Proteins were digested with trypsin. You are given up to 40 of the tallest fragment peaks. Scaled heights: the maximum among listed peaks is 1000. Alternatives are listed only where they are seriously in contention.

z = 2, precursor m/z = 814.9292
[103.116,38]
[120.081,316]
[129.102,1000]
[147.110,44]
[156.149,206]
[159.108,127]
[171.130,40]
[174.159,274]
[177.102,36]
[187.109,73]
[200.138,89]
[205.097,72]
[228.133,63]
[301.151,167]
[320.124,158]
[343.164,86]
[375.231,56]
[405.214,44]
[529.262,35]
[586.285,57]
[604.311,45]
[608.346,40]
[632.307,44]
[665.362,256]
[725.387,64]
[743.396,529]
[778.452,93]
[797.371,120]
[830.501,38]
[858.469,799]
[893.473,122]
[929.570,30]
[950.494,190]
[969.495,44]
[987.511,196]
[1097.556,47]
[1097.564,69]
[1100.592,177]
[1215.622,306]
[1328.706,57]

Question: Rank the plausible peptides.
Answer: SVNIDLEPGTIDTVR (0.99)

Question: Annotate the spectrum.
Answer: 375.231 = y3 | 858.469 = y8 | 987.511 = y9 | 1100.592 = y10 | 1215.622 = y11 | 1328.706 = y12 | 187.109 = b2 | 301.151 = b3 | 529.262 = b5 | 969.495 = y9-H2O | 343.164 = int NID